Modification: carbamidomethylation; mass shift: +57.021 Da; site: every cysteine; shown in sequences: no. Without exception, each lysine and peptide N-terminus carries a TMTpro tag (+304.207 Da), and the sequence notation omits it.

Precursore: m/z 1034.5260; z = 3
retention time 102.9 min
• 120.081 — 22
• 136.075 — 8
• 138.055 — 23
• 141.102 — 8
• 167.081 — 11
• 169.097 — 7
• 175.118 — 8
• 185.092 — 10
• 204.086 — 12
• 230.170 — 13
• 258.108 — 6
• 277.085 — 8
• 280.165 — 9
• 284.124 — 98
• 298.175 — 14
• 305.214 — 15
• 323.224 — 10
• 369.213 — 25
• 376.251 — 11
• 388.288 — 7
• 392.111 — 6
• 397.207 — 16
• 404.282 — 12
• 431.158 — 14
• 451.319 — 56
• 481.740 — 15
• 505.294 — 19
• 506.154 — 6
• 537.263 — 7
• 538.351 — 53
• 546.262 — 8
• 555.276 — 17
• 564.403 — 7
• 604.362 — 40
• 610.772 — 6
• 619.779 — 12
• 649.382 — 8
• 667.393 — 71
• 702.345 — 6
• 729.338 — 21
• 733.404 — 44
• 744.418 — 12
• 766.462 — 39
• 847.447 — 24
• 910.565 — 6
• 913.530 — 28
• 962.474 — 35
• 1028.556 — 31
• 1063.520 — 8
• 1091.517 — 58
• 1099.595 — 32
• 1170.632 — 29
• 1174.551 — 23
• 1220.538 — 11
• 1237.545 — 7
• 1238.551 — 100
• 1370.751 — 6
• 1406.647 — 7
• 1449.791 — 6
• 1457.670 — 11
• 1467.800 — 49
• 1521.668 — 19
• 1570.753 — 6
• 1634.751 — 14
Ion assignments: 451.319 is y1 | 538.351 is y2 | 667.393 is y3 | 766.462 is y4 | 913.530 is y5 | 1028.556 is y6 | 1099.595 is y7 | 1170.632 is y8 | 1370.751 is y10 | 1467.800 is y11 | 376.251 is b1 | 505.294 is b2 | 604.362 is b3 | 733.404 is b4 | 847.447 is b5 | 962.474 is b6 | 1091.517 is b7 | 1238.551 is b8 | 1406.647 is b10 | 1521.668 is b11 | 1634.751 is b12 | 649.382 is y3-H2O | 1449.791 is y11-H2O | 1174.551 is b8-CH4SO | 1220.538 is b8-H2O | 1457.670 is b11-CH4SO | 1570.753 is b12-CH4SO | 1063.520 is a7 | 141.102 is int(PA-CO) | 167.081 is int(PS-H2O) | 169.097 is int(PA) | 185.092 is int(PS) | 258.108 is int(AAD) | 277.085 is int(EM(+15.99)) | 280.165 is int(LPS-H2O) | 284.124 is int(PAD) | 298.175 is int(LPS) | 369.213 is int(PSLA) | 392.111 is int(DEM(+15.99)) | 397.207 is int(PADL) | 431.158 is int(M(+15.99)PAD) | 506.154 is int(NDEM(+15.99)) | 555.276 is int(PSLAAD) | 120.081 is F immonium | 305.214 is tag ion
Proposed peptides:
1. AEVENDEM(+15.99)PADLPSLAADFVESK, probability 90%
Modifications: oxidation on M8; Monoisotopic mass: 3100.5408 Da; Precursor error: +5.0 ppm; Bond coverage: 20 of 22; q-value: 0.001; Source protein: Albumin (ALB, P02768); Location: 315-337; Residues the ladder does not order: P9-A10, S14-L15

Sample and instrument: Taxon: Homo sapiens. The digestion used trypsin. Fragment spectra were generated by HCD and measured on Orbitrap Exploris 480.